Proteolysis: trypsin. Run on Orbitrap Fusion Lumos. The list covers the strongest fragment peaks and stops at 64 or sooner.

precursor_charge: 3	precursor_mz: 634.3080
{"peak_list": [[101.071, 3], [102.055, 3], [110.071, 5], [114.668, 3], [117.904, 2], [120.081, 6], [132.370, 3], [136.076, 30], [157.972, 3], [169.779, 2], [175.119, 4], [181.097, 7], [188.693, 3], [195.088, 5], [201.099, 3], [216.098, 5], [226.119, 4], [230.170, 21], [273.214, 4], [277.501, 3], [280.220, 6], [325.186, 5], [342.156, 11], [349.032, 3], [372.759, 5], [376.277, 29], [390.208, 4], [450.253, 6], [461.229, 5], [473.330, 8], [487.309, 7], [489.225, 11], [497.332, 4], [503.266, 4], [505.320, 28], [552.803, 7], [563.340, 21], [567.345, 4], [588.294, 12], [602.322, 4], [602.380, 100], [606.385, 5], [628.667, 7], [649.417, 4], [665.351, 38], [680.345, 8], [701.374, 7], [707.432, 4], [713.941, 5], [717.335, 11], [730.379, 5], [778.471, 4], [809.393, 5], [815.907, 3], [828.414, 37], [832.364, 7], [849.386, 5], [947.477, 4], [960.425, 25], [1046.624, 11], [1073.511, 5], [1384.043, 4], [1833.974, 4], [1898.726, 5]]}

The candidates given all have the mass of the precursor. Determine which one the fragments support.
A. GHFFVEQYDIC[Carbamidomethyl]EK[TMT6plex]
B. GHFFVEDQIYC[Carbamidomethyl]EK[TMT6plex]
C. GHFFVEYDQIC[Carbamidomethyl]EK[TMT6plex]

(B)
Number of matched b and y ions: 8 for A, 12 for B and 8 for C.

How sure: 99%
Assignments:
ion	m/z
y1+	376.277
y2+	505.320
y3+	665.351
y4+	828.414
b2+	195.088
b3+	342.156
b4+	489.225
b5+	588.294
b6+	717.335
b7+	832.364
b8+	960.425
b9+	1073.511
y2-H2O+	487.309
a4+	461.229
imm. Q	101.071
imm. E	102.055
imm. H	110.071
imm. F	120.081
imm. Y	136.076
cleaved tag	230.170